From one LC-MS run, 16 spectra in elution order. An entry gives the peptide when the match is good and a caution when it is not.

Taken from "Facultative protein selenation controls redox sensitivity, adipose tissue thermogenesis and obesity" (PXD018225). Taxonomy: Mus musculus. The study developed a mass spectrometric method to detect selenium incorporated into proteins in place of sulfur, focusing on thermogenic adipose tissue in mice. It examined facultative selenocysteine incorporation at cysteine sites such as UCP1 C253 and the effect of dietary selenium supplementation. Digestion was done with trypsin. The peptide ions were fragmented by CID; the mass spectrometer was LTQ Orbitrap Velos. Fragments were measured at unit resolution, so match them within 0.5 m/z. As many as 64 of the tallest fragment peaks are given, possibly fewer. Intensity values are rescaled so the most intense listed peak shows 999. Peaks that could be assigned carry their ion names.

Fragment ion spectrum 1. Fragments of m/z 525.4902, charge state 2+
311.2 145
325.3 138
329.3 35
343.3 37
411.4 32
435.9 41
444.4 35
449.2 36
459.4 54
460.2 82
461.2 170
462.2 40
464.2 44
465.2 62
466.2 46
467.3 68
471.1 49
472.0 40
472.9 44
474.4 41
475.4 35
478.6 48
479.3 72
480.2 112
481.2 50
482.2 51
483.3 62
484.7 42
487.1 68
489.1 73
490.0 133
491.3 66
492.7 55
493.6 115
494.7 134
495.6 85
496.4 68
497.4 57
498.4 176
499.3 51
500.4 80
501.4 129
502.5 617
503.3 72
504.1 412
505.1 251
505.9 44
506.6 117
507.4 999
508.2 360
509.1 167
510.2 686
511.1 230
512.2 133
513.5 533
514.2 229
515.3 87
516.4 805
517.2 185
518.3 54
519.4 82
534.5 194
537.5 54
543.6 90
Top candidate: no reliable match

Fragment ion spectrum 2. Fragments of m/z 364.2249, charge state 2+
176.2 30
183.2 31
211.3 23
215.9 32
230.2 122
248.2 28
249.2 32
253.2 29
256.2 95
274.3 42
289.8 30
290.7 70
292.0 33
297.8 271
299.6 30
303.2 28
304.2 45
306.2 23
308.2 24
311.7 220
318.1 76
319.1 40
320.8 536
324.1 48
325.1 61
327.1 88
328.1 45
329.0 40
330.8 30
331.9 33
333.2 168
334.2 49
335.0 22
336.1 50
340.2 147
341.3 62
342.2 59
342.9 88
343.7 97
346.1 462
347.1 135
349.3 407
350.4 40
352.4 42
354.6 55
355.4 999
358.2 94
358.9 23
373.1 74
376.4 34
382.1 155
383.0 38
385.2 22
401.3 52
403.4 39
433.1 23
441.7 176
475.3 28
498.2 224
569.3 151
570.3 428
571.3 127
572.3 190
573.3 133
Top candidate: no reliable match

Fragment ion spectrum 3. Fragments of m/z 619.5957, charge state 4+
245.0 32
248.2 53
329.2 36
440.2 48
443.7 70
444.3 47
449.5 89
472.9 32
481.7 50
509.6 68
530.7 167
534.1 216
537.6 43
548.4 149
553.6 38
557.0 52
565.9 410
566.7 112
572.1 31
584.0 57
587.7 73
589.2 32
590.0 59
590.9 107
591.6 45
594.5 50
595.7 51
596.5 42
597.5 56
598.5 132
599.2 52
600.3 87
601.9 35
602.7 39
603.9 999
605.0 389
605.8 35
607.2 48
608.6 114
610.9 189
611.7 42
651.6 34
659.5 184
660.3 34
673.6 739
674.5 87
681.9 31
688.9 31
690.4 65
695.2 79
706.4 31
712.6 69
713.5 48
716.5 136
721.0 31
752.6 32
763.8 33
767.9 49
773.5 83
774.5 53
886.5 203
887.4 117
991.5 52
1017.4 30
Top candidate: none found

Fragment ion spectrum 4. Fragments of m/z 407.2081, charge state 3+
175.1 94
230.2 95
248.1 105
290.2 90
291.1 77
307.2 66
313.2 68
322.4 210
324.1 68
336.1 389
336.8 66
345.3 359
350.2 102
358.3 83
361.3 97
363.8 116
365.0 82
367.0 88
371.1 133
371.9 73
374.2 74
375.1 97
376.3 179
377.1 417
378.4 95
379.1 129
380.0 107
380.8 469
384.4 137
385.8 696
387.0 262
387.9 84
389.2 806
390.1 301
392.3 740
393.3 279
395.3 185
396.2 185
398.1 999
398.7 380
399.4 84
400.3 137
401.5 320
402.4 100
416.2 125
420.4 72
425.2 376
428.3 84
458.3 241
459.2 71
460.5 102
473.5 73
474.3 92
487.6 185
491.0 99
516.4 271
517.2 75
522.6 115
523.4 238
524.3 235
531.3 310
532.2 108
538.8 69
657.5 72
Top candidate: no reliable match

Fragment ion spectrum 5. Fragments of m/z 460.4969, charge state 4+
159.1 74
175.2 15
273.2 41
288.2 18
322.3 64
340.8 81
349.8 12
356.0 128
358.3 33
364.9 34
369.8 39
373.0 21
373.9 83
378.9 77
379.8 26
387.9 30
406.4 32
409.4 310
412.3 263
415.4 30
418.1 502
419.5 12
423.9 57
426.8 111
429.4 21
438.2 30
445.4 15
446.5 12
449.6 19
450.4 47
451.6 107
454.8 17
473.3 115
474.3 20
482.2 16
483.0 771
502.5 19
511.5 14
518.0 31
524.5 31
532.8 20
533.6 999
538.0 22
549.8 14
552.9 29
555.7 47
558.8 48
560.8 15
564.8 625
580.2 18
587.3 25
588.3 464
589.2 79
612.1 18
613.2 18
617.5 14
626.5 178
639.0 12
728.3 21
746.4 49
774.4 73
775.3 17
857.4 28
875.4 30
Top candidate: not identified

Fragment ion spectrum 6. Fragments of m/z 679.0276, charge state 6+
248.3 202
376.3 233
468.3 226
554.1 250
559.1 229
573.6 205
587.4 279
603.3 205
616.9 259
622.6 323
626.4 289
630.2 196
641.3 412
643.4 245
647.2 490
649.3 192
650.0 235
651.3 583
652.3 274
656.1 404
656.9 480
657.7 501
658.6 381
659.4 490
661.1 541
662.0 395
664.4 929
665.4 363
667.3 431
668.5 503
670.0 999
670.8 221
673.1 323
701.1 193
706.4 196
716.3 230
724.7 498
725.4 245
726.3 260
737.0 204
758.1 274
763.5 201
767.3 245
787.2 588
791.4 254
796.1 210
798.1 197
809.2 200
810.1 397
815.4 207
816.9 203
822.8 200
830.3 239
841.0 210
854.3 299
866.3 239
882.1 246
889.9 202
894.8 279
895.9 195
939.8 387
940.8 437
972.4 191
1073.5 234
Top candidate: unassigned

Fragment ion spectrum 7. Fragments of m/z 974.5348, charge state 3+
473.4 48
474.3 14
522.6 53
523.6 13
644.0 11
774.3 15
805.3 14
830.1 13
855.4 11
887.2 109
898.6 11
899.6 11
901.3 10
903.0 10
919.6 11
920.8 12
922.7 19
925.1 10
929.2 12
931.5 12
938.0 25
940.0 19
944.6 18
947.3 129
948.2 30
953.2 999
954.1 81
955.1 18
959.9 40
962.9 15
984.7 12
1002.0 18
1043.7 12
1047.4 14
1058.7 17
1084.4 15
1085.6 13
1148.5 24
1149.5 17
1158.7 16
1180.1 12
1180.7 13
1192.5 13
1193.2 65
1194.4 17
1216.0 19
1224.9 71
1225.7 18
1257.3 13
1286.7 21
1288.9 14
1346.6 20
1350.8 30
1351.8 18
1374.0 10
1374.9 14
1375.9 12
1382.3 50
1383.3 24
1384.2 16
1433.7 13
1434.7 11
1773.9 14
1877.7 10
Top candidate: no confident match

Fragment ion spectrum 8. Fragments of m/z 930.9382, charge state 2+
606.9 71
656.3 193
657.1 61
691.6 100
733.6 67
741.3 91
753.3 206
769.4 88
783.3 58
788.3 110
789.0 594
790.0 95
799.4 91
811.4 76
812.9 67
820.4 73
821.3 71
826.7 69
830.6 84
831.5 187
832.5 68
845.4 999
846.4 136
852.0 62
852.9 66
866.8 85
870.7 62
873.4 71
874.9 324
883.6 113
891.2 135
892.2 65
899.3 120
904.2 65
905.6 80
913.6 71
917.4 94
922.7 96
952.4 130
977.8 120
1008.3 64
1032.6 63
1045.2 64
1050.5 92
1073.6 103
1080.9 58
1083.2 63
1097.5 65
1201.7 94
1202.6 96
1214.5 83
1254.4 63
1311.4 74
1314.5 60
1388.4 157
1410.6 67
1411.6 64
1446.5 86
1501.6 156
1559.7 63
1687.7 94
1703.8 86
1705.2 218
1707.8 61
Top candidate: unknown

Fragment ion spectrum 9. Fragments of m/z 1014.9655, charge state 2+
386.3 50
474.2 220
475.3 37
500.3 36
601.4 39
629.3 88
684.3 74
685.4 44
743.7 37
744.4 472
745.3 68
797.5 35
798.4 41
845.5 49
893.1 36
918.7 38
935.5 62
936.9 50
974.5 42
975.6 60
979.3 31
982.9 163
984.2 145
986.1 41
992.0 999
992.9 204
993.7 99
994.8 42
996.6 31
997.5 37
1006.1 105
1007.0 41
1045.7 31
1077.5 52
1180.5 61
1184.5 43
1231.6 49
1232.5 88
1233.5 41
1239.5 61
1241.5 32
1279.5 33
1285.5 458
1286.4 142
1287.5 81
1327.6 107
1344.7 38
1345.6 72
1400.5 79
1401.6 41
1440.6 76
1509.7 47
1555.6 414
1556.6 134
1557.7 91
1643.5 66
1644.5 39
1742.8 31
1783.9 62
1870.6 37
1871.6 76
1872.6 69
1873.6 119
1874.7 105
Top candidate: none found

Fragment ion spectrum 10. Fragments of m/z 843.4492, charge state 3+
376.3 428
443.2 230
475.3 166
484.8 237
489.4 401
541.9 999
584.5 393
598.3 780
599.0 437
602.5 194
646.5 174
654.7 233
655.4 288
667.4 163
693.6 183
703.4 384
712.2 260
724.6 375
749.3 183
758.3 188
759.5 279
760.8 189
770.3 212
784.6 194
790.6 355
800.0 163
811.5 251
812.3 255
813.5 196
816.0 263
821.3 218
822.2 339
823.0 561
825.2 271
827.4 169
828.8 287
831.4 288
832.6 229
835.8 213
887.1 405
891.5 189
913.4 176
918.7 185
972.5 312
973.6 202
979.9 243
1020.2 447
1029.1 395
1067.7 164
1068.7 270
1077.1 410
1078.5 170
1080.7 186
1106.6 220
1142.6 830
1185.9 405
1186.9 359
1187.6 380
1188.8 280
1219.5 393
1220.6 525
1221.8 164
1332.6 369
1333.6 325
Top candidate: no confident match

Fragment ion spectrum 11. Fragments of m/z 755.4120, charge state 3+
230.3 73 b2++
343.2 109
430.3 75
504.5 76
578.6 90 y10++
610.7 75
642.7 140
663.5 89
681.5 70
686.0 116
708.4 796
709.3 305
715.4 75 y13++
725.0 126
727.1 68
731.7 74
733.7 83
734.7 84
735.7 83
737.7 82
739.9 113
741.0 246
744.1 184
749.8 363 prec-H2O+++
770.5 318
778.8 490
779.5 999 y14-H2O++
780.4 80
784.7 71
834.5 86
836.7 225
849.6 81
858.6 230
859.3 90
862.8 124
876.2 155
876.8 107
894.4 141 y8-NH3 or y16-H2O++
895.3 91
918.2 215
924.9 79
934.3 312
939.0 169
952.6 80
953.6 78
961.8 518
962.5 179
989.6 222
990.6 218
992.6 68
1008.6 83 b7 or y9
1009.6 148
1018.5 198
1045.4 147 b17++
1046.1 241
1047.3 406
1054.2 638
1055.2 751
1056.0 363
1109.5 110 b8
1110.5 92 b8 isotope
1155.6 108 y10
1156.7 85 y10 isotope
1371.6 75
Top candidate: (+229.16)-QTVMFTATM(+15.99)PPAVERLAR
Match probability: 20%
Other candidates: (+229.16)-QTVM(+15.99)FTATMPPAVERLAR (confidence 5%); none of these (confidence 75%)

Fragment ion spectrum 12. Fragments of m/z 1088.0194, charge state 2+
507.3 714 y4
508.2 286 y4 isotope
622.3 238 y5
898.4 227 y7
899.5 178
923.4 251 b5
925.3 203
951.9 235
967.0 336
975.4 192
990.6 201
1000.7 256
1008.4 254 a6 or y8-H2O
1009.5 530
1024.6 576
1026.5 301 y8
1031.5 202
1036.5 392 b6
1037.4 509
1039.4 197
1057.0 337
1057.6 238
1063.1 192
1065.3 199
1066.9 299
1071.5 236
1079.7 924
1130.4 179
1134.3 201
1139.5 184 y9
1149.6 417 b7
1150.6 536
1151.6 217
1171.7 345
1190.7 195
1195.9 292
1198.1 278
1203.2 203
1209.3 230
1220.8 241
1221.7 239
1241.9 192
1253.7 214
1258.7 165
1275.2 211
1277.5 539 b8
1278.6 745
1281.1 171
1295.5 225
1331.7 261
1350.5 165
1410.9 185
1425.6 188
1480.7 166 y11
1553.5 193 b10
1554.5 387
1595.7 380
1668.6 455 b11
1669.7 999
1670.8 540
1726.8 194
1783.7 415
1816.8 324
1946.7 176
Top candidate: (+229.16)-YGMNC(+125.05)LIQFEDFANR
Match probability: 99%
Other candidates: nothing close
Formula: C94[13C]4H144N23[15N]O28S2 | Theoretical neutral mass: 2174.0128 Da | Mass error: +5.3 ppm | Bonds covered: 7 of 14

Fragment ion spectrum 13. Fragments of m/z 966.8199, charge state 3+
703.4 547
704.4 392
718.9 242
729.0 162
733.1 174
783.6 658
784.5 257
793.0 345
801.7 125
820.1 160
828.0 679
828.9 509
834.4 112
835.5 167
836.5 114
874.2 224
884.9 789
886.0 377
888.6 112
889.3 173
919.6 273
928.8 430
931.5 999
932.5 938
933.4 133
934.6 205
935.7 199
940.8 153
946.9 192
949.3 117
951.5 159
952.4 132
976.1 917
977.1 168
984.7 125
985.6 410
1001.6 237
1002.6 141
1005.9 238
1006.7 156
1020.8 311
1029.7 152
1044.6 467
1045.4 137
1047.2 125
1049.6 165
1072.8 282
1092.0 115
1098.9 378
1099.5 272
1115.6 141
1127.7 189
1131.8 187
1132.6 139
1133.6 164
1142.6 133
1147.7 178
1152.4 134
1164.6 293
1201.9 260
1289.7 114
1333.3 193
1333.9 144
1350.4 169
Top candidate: unknown

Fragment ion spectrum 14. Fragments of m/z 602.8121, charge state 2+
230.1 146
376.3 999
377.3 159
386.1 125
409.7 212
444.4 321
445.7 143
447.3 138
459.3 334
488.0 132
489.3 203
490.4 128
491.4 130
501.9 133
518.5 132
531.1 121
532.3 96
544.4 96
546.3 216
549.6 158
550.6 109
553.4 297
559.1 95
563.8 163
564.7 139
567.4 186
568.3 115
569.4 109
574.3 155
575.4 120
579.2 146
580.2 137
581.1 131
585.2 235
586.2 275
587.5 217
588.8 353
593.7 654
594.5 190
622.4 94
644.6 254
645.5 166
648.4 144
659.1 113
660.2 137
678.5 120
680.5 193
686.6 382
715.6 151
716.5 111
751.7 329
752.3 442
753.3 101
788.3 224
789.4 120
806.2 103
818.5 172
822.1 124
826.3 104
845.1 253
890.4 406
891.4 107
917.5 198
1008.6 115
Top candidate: unknown

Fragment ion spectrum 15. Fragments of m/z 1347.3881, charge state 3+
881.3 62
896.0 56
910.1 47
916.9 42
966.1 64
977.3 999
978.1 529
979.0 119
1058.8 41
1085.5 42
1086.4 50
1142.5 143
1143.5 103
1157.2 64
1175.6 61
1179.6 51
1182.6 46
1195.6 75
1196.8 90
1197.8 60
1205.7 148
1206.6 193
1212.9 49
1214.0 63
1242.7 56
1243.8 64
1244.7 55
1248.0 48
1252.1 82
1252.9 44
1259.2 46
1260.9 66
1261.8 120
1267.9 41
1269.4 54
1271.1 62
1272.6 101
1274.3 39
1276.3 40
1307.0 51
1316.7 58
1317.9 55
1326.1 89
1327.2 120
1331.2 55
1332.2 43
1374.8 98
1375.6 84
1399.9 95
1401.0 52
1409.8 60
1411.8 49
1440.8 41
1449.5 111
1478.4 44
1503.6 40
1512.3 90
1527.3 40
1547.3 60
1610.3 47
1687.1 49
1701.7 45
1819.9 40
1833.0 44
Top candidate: unassigned

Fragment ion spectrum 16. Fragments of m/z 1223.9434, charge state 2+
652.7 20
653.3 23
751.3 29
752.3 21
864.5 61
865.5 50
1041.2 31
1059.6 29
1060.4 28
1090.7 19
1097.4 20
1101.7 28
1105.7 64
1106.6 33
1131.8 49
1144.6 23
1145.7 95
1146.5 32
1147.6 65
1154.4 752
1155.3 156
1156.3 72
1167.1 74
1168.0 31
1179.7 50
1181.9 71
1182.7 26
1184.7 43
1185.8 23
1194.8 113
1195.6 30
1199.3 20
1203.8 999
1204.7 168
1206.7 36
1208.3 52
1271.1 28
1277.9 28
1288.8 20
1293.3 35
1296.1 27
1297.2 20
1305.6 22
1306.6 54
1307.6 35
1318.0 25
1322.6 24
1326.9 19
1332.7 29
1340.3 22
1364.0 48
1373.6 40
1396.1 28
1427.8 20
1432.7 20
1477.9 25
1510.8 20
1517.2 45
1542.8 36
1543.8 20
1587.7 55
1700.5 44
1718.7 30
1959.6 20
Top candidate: no confident match